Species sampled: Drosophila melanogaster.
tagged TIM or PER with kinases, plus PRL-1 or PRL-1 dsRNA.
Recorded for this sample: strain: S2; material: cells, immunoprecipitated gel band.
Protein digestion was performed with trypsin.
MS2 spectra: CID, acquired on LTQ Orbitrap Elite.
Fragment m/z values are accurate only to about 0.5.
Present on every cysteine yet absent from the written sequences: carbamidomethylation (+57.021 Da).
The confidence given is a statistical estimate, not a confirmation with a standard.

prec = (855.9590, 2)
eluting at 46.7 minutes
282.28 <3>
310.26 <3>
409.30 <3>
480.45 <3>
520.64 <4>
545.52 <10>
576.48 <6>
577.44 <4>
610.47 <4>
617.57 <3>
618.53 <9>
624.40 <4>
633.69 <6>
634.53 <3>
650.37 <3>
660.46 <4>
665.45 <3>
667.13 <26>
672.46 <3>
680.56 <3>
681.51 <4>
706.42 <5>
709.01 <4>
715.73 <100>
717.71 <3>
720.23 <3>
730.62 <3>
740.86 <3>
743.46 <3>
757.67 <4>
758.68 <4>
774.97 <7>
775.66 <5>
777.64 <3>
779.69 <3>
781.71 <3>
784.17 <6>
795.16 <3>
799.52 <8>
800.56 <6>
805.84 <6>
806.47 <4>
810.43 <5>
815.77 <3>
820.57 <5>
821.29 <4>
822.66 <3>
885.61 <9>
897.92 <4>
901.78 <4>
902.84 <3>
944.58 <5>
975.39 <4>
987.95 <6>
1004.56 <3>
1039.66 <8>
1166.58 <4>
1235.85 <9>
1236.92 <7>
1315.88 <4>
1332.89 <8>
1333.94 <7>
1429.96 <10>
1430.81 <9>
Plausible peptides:
1. GSHPPPVGQPPDVVSLK [98%]
Calculated monoisotopic mass: 1709.9101 Da
Precursor error: -3.9 ppm
Bond coverage: 8 of 16
Organism: Drosophila melanogaster
Neutral mass: 1709.903 Da
Residues the ladder does not order: G1-S2, P6-V7, G8-P10, V13-K17
Explained peaks:
282.28 → b3+
545.52 → y5+
618.53 → y12++
660.46 → y6+
667.13 → y13++
672.46 → b7+
715.73 → y14++
757.67 → y7+
784.17 → y15++
1039.66 → y10+
1166.58 → b12+
1235.85 → y12+
1236.92 → y12+ iso1
1315.88 → y13-NH3+
1332.89 → y13+
1333.94 → y13+ iso1
1429.96 → y14+
1430.81 → y14+ iso1